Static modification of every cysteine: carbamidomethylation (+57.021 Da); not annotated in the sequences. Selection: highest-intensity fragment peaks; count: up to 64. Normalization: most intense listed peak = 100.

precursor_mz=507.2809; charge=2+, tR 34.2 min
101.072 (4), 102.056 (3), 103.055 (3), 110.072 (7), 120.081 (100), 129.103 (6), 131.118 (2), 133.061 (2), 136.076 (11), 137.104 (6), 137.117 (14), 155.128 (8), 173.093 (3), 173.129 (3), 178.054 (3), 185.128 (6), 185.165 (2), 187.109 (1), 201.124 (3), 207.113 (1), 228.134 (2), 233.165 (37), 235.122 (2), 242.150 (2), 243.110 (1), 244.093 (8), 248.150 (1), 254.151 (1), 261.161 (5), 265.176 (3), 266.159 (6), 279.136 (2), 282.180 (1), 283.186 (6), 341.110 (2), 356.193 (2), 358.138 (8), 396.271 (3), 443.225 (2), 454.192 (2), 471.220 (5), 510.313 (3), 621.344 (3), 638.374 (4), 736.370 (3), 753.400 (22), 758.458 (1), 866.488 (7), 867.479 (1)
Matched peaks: 155.128 [y1+ +K(+8)], 283.186 [y2+ +Q], 396.271 [y3+ +L], 510.313 [y4+ +N], 638.374 [y5+ +Q], 753.400 [y6+ +D], 866.488 [y7+ +L], 261.161 [b2+ +FL], 137.117 [y1-H2O+], 265.176 [y2-H2O+], 266.159 [y2-NH3+], 621.344 [y5-NH3+], 736.370 [y6-NH3+], 233.165 [a2+], 228.134 [internal NL], 242.150 [internal LQ], 243.110 [internal QN], 244.093 [internal DQ], 356.193 [internal QNL], 358.138 [internal DQN], 471.220 [internal LDQN], 101.072 [imm(Q)], 120.081 [imm(F)]
Top hit: FLDQNLQK(+8) (0.99)
Chemical formula: C39[13C]6H72N10[15N]2O14
Mass error: +3.9 ppm
Matched intensity: 76%
Cleavages seen: 7 of 7
Protein match: Desmoplakin (DSP, P15924)
Observed mass: 1012.547 Da
Order not shown by the fragments: none

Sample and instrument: The study looks for host proteins near annexin A3 (ANXA3) in hepatitis C virus-infected hepatoma cells, using BioID2 proximity labeling with SILAC quantification. ANXA3-BioID2 or BioID2-only cells, HCV-infected or uninfected, were biotin-labeled. The sample: organism: Homo sapiens; hepatitis C virus; strain: Huh7.5; material: cell lysate streptavidin pull-down; extract: biotinylated proteins, streptavidin enrichment, in-gel trypsin digest. Digest: trypsin. Mass spectrometer: Q Exactive. Fragmentation method: HCD.